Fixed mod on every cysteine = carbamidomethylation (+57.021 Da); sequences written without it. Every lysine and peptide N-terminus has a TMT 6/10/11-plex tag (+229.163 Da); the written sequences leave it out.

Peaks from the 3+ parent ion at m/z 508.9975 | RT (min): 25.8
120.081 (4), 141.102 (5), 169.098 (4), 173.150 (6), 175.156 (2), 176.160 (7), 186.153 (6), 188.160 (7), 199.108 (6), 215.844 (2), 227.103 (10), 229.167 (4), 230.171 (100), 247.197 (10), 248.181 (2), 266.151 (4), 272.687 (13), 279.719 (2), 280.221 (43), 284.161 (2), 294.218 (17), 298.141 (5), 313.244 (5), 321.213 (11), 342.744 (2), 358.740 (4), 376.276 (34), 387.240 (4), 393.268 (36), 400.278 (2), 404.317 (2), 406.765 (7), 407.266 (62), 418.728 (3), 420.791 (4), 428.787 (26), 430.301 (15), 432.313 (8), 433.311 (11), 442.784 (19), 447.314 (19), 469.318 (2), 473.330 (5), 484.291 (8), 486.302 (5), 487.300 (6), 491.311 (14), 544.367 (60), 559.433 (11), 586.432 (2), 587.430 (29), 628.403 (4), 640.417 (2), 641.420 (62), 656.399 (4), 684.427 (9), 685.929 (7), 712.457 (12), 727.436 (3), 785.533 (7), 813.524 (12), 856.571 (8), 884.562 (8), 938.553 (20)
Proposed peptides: {"KPEAPPAK": "high"}
Monoisotopic mass: 1523.9644 Da; Mass error: +4.1 ppm; Cleavages seen: 7 of 7; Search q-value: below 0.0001; Species: Mus musculus
Fragment ions: y1 +K 376.276 | y2 +A 447.314 | y3 +P 544.367 | y3++ 272.687 | y4 +P 641.420 | y4++ 321.213 | y5 +A 712.457 | y7 +PE 938.553 | b1 +K 587.430 | b1++ 294.218 | b2++ +P 342.744 | b3 +E 813.524 | b3++ 407.266 | b4 +A 884.562 | b4++ 442.784 | b5++ +P 491.311 | a1 559.433 | a3 785.533 | a4 856.571 | AP-CO internal 141.102 | AP internal 169.098 | PE-CO internal 199.108 | PE internal 227.103 | APP internal 266.151 | PEA internal 298.141 | whole tag 230.171

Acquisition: The biological source of the sample is Mus musculus. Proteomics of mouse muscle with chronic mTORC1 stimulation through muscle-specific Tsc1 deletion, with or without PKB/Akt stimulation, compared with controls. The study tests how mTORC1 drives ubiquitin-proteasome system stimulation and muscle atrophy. The sample: material: skeletal muscle. The proteins had been digested by trypsin. MS instrument: Q Exactive HF.